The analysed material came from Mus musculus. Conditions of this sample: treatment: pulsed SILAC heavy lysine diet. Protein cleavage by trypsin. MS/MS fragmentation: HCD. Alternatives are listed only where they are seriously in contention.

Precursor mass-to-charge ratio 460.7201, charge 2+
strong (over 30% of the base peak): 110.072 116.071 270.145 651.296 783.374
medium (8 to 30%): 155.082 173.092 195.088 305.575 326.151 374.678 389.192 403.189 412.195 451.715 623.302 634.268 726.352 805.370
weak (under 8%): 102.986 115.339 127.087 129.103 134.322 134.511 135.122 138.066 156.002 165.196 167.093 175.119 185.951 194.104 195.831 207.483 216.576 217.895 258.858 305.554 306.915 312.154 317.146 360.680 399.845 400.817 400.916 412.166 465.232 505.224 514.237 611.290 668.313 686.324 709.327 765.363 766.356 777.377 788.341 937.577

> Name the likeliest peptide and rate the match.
{"HGNRGEPGP": "99%"}

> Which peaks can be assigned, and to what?
| m/z | ion |
|---|---|
| 110.072 | imm H |
| 116.071 | y1 |
| 155.082 | y2-H2O |
| 167.093 | a2 |
| 173.092 | y2 |
| 195.088 | b2 |
| 270.145 | y3 |
| 317.146 | b6-H2O++ |
| 326.151 | b6++ |
| 374.678 | b7++ |
| 403.189 | b8++ |
| 451.715 | prec-H2O++ |
| 465.232 | b4 |
| 505.224 | b5-NH3 |
| 623.302 | a6 |
| 634.268 | b6-NH3 |
| 651.296 | b6 |
| 709.327 | y7-NH3 |
| 726.352 | y7 |
| 765.363 | y8-H2O |
| 777.377 | a8 |
| 783.374 | y8 |
| 788.341 | b8-NH3 |
| 805.370 | b8 |

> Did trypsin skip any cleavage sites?
1, on the C-terminal side of R4.

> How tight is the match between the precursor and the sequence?
The calculated value is m/z 460.7203, and the resulting error is -0.4 ppm.

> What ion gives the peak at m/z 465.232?
The ion b4 gives the peak at m/z 465.232; it corresponds to the first 4 residues (HGNR), charge 1+.